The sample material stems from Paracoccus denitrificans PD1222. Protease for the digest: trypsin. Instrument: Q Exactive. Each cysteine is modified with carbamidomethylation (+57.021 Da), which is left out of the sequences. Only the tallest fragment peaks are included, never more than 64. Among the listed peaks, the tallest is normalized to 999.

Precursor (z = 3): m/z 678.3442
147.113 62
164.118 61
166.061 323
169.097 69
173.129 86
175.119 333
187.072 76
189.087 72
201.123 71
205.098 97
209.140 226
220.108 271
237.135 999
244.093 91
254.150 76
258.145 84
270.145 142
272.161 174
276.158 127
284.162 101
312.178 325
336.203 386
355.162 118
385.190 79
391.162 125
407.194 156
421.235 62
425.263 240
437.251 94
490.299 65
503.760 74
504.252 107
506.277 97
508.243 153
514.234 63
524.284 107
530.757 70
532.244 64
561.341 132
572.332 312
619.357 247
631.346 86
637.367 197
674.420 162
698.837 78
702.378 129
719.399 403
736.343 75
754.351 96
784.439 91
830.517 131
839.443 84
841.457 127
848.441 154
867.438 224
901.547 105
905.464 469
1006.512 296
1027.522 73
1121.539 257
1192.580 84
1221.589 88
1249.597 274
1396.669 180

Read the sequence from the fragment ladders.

Precursor m/z = 678.3442, charge = 3+, neutral mass = 2032.011 Da.

y fragments, read from the C-terminus, starting with one water and one proton (19.018):
y1 175.119: +156.101 = R
y2 312.178: +137.059 = H
y3 425.263: +113.085 = L/I
y4 572.332: +147.069 = F
y5 719.399: +147.067 = F
y6 848.441: +129.042 = E
y7 905.464: +57.023 = G
y8 1006.512: +101.048 = T
y9 1121.539: +115.027 = D
y10 1192.580: +71.041 = A
y11 1249.597: +57.017 = G
y12 1396.669: +147.072 = F
The gap from the last y ion to the whole peptide (MH+) is 636.35, which corresponds to a gap that this step does not resolve

Reading the b ions from the N-terminus, with a proton (1.007) as the start:
b2 237.135: +236.128 = a gap that fits H + V (order open)
b3 336.203: +99.068 = V
b4 437.251: +101.048 = T
b5 524.284: +87.033 = S
b6 637.367: +113.083 = L/I
b7 784.439: +147.072 = F
b8 841.457: +57.018 = G
b(n) 1027.522: +186.065 = a gap that fits W, or A + D, or E + G (order open)

These steps get as far as [236.128]VTSLFGADTGEFFLHR, leaving the gaps open. Each L may be isoleucine.

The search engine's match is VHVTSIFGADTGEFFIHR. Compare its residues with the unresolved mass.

- VH: calculated 236.127, observed 236.128
Calculated mass 2032.017 Da; observed 2032.011 Da.

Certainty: confident
Peak identities:
| m/z | ion |
|---|---|
| 175.12 | y1 |
| 312.18 | y2 |
| 425.26 | y3 |
| 572.33 | y4 |
| 719.40 | y5 |
| 848.44 | y6 |
| 905.46 | y7 |
| 1006.51 | y8 |
| 503.76 | y8 2+ |
| 1121.54 | y9 |
| 1192.58 | y10 |
| 1249.60 | y11 |
| 1396.67 | y12 |
| 698.84 | y12 2+ |
| 237.14 | b2 |
| 336.20 | b3 |
| 437.25 | b4 |
| 524.28 | b5 |
| 637.37 | b6 |
| 784.44 | b7 |
| 841.46 | b8 |
| 421.24 | b8 2+ |
| 1027.52 | b10 |
| 702.38 | y5-NH3 |
| 506.28 | b5-H2O |
| 619.36 | b6-H2O |
| 209.14 | a2 |
| 173.13 | int. VT-CO |
| 187.07 | int. AD |
| 189.09 | int. TS |
| 201.12 | int. VT |
| 205.10 | int. FG |
| 244.09 | int. GAD |
| 391.16 | int. FGAD |